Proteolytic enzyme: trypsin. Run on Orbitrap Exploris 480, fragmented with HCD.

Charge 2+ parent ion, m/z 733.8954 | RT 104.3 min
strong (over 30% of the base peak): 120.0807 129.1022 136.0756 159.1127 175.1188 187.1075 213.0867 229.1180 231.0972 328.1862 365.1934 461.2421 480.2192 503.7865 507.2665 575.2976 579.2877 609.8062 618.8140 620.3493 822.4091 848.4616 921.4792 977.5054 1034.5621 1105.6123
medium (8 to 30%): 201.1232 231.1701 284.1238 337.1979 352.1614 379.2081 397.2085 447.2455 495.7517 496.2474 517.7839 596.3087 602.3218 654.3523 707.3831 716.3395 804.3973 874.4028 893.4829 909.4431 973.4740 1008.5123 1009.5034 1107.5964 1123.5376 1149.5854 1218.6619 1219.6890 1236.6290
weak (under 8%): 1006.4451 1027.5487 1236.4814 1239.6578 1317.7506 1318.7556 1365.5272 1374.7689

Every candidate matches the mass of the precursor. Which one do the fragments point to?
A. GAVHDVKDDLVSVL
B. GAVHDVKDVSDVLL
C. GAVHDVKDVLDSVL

The answer is C. Matched b and y ions stand at 11 for A, 10 for B and 15 for C.

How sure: 99%
Fragment ions: {"579.2877": "b6", "480.2192": "b5", "921.4792": "b9", "822.4091": "b8", "618.8140": "b12 2+", "1034.5621": "b10", "609.8062": "b12-H2O 2+", "461.2421": "b9 2+", "328.1862": "internal-DVL", "365.1934": "b4", "575.2976": "b11 2+", "517.7839": "b10 2+", "231.1701": "y2", "1149.5854": "b11", "1236.6290": "b12", "893.4829": "a9", "337.1979": "a4", "707.3831": "b7", "352.1614": "internal-VHD", "804.3973": "b8-H2O", "1239.6578": "y11"}